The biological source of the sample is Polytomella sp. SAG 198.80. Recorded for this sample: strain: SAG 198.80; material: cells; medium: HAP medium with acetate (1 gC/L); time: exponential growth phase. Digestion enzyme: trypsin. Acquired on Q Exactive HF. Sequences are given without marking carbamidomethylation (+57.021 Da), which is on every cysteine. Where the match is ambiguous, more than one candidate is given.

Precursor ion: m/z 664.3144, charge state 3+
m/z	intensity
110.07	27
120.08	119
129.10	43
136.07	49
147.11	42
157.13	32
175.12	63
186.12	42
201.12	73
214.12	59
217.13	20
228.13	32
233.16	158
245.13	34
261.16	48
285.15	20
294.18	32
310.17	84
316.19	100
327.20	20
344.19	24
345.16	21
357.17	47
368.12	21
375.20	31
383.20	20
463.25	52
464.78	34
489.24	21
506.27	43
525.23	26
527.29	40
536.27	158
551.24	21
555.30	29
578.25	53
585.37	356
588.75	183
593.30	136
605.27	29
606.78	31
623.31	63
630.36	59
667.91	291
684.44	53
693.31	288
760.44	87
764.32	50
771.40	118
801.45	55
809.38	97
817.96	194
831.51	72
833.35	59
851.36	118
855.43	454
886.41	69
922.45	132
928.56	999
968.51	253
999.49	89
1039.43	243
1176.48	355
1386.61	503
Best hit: FINVMPLHDDWSPEYK 99%
Modified residues: none | Formula: C93H131N21O26S | Calculated mass: 1989.9295 Da | Precursor mass error: -4.1 ppm | Matched intensity: 32% | Backbone bonds with an ion: 10 of 15 | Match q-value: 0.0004 | Measured neutral mass: 1989.921 Da
Fragment matches:
147.11,y1
310.17,y2
536.27,y4
623.31,y5
809.38,y6
1039.43,y8
1176.48,y9
588.75,y9 2+
1386.61,y11
261.16,b2
375.20,b3
129.10,y1-H2O
233.16,a2
327.20,int. INV
345.16,int. NVM
368.12,int. HDD
578.25,int. PLHDD
110.07,immonium H
120.08,immonium F
136.07,immonium Y